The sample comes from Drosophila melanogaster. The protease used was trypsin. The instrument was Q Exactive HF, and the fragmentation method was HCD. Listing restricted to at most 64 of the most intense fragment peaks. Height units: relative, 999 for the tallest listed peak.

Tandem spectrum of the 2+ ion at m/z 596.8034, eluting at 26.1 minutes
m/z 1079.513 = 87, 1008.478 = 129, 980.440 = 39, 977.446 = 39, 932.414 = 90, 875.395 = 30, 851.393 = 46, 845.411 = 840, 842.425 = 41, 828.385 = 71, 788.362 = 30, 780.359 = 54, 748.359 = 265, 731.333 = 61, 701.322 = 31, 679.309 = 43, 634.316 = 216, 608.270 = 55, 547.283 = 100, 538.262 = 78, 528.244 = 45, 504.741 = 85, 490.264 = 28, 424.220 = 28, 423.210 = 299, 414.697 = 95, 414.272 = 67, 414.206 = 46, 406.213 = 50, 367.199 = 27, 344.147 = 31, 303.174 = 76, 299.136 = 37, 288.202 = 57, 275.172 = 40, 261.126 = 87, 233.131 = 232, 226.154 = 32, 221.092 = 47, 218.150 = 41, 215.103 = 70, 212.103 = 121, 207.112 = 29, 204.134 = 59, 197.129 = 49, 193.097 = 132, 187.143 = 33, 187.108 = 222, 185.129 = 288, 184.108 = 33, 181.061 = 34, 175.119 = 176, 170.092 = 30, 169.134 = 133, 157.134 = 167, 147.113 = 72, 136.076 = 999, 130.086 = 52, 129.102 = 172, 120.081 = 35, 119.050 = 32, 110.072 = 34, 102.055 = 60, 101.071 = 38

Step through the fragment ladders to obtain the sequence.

The precursor ion at m/z 596.8034 carries charge 2+, so its neutral mass is 1191.592 Da.

y series from the C-terminal end, starting value H2O + H+ (19.018):
y1 175.119: +156.101 = R
y ion 490.264: +315.145 = an open gap
y ion 547.283: +57.019 = G
y ion 634.316: +87.033 = S
y ion 748.359: +114.043 = N
y ion 845.411: +97.052 = P
y ion 1008.478: +163.067 = Y
y ion 1079.513: +71.035 = A
The last y ion falls 113.09 short of MH+, which corresponds to L/I

So far the sequence reads LAYPNSG(315.145 Da)R, with masses in place of the unread parts. Mass does not tell L from I, so L stands for either.

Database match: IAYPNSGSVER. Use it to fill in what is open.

SVE accounts for the 315.145 gap (calc. 315.143).
The whole peptide comes to 1191.588 Da, against 1191.592 measured.

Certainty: 99%
Fragment annotation:
- imm Y, 136.076
- y8, 845.411
- y8^2+, 423.210
- b2, 185.129
- y7, 748.359
- int(SV), 187.108
- y6, 634.316
- y1, 175.119
- a2, 157.134
- y9, 1008.478
- int(PN), 212.103
- y5, 547.283
- y8-NH3^2+, 414.697
- y10, 1079.513
- y9^2+, 504.741
- y8-NH3, 828.385
- y7-NH3, 731.333
- imm E, 102.055
- y8-H2O^2+, 414.206
- int(PNS), 299.136
- int(PN-CO), 184.108
- y4, 490.264